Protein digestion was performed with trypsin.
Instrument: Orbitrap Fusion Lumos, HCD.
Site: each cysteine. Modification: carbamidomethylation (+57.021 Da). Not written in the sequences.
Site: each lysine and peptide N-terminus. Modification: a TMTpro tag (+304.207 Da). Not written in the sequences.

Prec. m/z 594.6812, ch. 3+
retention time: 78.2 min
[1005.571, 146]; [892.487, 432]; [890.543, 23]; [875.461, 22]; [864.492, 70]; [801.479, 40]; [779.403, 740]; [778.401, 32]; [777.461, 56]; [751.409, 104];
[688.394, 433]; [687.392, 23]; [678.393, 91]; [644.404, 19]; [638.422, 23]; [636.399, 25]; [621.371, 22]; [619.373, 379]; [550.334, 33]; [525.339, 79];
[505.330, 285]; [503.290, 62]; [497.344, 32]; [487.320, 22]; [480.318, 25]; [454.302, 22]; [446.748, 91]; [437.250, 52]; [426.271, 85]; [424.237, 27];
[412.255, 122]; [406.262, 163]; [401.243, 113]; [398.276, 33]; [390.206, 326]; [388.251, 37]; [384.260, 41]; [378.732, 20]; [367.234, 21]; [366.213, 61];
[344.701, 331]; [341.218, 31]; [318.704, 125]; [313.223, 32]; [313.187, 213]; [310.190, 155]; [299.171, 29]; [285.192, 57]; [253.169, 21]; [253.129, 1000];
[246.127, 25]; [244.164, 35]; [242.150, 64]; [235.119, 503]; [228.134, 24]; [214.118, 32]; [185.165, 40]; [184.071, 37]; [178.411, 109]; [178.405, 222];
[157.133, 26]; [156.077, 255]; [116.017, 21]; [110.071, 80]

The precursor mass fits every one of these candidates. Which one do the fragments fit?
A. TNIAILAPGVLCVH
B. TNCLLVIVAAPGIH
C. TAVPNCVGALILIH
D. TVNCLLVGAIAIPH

D, peptide TVNCLLVGAIAIPH.

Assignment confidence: very high, 99%
Marked peaks:
ion	m/z
imm H	110.071
y1	156.077
internal VN	214.118
internal VGA	228.134
y2-H2O	235.119
internal GAI	242.150
y2	253.129
internal GAIA	313.187
internal LVGA	341.218
y3	366.213
b1	406.262
y4	437.250
b2-H2O	487.320
b2	505.330
y5	550.334
b3	619.373
y6	621.371
y7	678.393
a4	751.409
y8	777.461
b4	779.403
a5	864.492
b5-NH3	875.461
y9	890.543
b5	892.487
b6	1005.571